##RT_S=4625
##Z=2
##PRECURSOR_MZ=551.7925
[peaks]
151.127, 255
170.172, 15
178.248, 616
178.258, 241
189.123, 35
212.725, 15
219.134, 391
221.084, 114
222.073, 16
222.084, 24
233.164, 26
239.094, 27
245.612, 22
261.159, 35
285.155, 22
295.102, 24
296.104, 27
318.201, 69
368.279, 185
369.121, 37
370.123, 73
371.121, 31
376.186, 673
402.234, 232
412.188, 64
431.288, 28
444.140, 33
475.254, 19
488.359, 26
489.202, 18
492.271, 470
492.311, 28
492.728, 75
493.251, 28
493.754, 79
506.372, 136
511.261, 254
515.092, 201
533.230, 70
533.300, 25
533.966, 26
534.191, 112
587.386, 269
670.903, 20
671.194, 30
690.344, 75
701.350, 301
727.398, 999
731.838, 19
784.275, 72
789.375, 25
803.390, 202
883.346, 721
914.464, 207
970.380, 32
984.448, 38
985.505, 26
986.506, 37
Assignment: FLDPDIGGVAV
ID confidence: high, 99%
Mods: none; Molecular formula: C51H79N11O16; Monoisotopic mass: 1101.5706 Da; Intensity explained: 32%; From protein: Methylcytosine dioxygenase TET2 (TET2, Q6N021); Organism: Homo sapiens; Neutral mass: 1101.570 Da
Assignments: 189.12 y2 | 402.23 y5 | 727.40 y8 | 261.16 b2 | 376.19 b3 | 701.35 b6 | 914.46 b9 | 985.51 b10 | 233.16 a2 | 285.16 internal GGVA
Apparently also in the isolation window: FLVDSQFM(+15.99)V, charge 2, m/z 551.27; its peaks: 412.19 y3 | 475.25 b4 | 690.34 b6 | 984.45 b8

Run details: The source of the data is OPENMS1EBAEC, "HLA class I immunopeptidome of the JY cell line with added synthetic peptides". Biological source: Homo sapiens. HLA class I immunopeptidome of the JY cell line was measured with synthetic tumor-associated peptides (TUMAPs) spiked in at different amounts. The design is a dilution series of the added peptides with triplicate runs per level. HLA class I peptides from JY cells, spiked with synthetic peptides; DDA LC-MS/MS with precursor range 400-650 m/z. Was there a digestion step? No, the peptides were measured without protease treatment. Acquired with CID fragmentation.